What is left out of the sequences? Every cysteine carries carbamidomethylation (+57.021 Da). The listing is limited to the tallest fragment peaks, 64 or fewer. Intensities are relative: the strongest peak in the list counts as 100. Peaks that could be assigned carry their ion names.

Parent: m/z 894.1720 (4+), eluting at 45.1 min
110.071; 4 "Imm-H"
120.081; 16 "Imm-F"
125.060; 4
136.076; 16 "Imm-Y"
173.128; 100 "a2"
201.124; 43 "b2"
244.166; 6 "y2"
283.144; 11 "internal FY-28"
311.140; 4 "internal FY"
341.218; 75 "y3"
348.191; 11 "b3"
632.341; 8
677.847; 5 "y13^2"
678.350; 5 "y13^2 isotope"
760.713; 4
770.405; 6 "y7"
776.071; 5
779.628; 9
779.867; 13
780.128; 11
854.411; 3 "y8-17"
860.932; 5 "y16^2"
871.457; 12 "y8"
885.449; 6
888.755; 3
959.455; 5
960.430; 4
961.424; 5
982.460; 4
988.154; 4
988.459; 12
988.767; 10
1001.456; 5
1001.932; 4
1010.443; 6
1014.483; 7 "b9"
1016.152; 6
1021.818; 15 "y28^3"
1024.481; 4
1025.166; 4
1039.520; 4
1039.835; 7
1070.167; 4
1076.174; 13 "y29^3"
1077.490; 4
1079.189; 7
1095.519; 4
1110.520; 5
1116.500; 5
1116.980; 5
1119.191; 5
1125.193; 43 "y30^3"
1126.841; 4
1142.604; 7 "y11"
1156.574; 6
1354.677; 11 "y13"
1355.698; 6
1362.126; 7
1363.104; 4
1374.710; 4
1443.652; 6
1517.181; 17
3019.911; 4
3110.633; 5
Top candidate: TVFYTSSLDENKDESHHQTPN[Deamidated]GTITSNLDPPK (prob. 85%)
Molecular formula: C153H233N41O58 | Calculated mass: 3572.6543 Da | Precursor mass error: +1.3 ppm | Intensity explained: 63% | Species: Mus musculus | Residues whose order the peaks leave open: T1-V2, T5-D9, E10-H16, H17-T19, P20-N21, G22-I24, S26-D29, P31-K32

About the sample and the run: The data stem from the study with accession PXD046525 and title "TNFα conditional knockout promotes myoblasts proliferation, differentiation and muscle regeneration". Taxon: Mus musculus. The study asks how loss of TNFα in muscle affects myoblast differentiation and which proteins in the TNFα pathway change. Primary myoblasts from floxed control and TNFα conditional knockout mice were differentiated for 2 days, and their nuclear and cytoplasmic proteins were profiled separately. Sample details: material: primary myoblasts; genotype: floxed control (Tnf flox); time: 2 days differentiation; extract: nuclear protein fraction. The peptides result from digestion with trypsin. Fragmentation: HCD; instrument: Orbitrap Exploris 480.